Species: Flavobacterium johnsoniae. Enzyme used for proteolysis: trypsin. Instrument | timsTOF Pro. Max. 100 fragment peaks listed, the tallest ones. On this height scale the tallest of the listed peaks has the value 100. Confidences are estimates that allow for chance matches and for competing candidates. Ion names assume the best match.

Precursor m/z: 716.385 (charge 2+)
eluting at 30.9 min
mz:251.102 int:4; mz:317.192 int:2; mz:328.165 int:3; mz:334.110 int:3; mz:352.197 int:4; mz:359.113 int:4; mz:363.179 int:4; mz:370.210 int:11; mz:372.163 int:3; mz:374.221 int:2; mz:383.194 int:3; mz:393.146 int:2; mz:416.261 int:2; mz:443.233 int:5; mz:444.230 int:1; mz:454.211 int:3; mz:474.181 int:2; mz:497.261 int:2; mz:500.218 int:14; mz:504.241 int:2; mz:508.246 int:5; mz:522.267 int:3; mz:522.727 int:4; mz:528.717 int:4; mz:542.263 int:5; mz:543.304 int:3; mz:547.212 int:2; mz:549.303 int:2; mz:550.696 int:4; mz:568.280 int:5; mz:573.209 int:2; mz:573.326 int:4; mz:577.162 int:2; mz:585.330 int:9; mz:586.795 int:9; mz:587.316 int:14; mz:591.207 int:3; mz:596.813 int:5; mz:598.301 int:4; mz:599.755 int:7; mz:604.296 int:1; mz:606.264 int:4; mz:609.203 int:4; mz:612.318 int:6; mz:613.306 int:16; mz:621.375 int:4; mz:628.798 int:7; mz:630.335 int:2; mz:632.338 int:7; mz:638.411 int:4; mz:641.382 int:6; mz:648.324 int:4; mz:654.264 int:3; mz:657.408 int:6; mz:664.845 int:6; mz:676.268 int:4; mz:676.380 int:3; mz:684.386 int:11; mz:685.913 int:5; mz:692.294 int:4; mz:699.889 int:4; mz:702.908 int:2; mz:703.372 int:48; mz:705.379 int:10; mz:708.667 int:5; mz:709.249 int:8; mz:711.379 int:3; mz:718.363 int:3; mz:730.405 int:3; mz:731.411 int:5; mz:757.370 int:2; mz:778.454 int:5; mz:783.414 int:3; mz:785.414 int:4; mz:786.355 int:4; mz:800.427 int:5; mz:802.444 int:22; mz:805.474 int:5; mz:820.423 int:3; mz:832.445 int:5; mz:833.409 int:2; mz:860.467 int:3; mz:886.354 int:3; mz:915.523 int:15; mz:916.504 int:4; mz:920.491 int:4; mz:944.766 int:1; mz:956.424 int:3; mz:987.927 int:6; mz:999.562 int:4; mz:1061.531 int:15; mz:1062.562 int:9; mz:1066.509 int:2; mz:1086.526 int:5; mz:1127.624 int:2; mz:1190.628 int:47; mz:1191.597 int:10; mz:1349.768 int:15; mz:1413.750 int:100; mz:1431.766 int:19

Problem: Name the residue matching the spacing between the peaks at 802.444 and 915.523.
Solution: Difference 113.079, in line with leucine or isoleucine (L/I) (residue mass 113.084).

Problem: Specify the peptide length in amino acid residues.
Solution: It has 13 residues.

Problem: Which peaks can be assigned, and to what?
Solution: [(317.192, "y3"), (416.261, "y4"), (632.338, "y6"), (703.372, "y7"), (352.197, "y7^2"), (802.444, "y8"), (915.523, "y9"), (1062.562, "y10"), (1190.628, "y11"), (370.210, "b3"), (630.335, "b5"), (800.427, "b7"), (785.414, "y8-NH3"), (500.218, "b4-NH3"), (612.318, "b5-H2O"), (613.306, "b5-NH3"), (711.379, "b6-H2O"), (783.414, "b7-NH3"), (684.386, "prec-CH4SO^2"), (1431.766, "prec")]

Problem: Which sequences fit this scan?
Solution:
1) QIQM(+15.99)LVATDVAAR - very strong